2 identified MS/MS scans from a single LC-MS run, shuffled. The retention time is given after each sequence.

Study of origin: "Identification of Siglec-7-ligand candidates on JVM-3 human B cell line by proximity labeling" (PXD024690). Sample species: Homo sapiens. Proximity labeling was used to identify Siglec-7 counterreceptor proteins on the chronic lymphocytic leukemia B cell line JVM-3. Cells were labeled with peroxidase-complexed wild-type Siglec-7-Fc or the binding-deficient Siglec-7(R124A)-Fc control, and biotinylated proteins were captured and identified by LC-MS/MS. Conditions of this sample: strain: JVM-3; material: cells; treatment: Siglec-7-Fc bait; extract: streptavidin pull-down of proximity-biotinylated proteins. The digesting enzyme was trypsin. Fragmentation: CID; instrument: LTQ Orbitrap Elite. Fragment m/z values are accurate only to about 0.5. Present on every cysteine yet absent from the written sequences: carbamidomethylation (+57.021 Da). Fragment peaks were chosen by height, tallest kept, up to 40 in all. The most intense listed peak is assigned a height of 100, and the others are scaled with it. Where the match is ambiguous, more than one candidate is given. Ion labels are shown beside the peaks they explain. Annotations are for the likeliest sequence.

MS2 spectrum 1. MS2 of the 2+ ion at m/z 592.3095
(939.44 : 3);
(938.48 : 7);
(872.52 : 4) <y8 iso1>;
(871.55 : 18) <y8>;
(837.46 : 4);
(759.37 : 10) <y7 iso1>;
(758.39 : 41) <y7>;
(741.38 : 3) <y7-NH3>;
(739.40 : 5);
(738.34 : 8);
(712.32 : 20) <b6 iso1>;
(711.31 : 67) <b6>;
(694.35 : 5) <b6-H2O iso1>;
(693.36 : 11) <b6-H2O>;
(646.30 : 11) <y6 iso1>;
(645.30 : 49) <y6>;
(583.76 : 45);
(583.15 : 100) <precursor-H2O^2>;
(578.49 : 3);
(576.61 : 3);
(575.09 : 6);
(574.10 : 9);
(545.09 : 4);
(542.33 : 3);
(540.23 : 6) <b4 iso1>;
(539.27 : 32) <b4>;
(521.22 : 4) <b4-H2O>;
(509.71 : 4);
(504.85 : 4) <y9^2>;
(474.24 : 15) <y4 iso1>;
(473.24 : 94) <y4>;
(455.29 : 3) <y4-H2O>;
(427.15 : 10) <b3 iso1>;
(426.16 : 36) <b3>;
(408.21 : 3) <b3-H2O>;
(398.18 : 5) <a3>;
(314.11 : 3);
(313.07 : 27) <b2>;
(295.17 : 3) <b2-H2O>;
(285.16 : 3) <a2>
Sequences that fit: {"[Formyl]-FHLLGDPQTK": "probable"}
RT (min): 49.8

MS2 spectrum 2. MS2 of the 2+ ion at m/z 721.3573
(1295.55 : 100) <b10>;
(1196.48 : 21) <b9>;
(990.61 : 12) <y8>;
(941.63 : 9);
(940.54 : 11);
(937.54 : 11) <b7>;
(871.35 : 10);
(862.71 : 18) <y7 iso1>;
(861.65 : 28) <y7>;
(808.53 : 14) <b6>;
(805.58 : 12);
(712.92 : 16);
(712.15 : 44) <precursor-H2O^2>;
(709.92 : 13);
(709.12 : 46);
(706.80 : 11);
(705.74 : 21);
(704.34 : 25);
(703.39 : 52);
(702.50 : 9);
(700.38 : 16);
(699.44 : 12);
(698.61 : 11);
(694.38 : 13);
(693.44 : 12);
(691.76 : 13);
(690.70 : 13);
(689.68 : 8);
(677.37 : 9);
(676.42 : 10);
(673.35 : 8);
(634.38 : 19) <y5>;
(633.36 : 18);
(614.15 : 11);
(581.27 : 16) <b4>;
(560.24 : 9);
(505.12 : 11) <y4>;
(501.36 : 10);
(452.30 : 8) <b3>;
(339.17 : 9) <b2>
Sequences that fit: {"[Formyl]-FYLENLEQMVK": "probable"}
RT (min): 72.7